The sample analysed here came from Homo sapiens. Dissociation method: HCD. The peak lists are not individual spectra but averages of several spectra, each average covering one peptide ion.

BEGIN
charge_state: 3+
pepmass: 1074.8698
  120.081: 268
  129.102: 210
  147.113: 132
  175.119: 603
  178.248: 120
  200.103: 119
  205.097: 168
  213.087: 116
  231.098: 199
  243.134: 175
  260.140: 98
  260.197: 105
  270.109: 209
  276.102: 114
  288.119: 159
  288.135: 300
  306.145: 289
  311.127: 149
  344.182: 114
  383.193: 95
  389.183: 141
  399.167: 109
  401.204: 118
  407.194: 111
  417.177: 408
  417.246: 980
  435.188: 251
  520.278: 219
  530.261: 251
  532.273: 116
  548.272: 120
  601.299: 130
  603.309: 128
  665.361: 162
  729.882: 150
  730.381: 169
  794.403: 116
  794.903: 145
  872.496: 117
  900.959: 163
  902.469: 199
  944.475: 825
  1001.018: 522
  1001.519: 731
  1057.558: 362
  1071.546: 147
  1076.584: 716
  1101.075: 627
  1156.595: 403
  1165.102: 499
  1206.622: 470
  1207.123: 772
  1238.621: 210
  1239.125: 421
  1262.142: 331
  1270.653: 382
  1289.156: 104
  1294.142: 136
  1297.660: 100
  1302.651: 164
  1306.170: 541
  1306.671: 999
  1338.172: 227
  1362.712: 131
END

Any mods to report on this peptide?
Yes: oxidation on M8.

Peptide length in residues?
It contains 28 residues.

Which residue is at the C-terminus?
That is arginine (R).

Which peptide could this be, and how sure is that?
FGTELAQM[Oxidation]QSLISNVEEQLSEIRADLER
Probability correct: 0.99
Runners-up: -

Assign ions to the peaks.
ion	m/z
y1	175.119
y3	417.246
y4	532.273
y5	603.309
y7	872.496
y11 2+	665.361
y12 2+	729.882
y13 2+	794.403
y15 2+	900.959
y16 2+	944.475
y17 2+	1001.018
y18 2+	1057.558
y19 2+	1101.075
y20 2+	1165.102
y21 2+	1238.621
y22 2+	1302.651
y23 2+	1338.172
b2	205.097
b3	306.145
b4	435.188
b5	548.272
y9-NH3	1071.546
y20-NH3 2+	1156.595
y21-CH4SO 2+	1206.622
y22-CH4SO 2+	1270.653
y22-NH3 2+	1294.142
y23-CH4SO 2+	1306.170
b3-H2O	288.135
b4-H2O	417.177
b5-H2O	530.261
b6-H2O	601.299
a4	407.194
a5	520.278
internal AQ	200.103
internal TE-H2O	213.087
internal TE	231.098
internal EL	243.134
internal GTE-H2O	270.109
internal QM[Oxidation]	276.102
internal GTE	288.119
internal TEL	344.182
internal GTEL	401.204
imm(F)	120.081
y12 2+ iso1	730.381
y13 2+ iso1	794.903
y17 2+ iso1	1001.519
y21-CH4SO 2+ iso1	1207.123
y21 2+ iso1	1239.125
y23-CH4SO 2+ iso1	1306.671

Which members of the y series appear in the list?
y1, y3, y4, y5, y7, y11, y12, y13, y15, y16, y17, y18, y19, y20, y21, y22 and y23.

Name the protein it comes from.
Keratin, type I cuticular Ha8 (KRT38, O76015), residues 355 to 382.

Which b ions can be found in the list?
b2, b3, b4 and b5.

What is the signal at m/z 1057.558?
The ion observed at m/z 1057.558 is y18 2+. It represents the last 18 residues (LISNVEEQLSEIRADLER), charge 2+.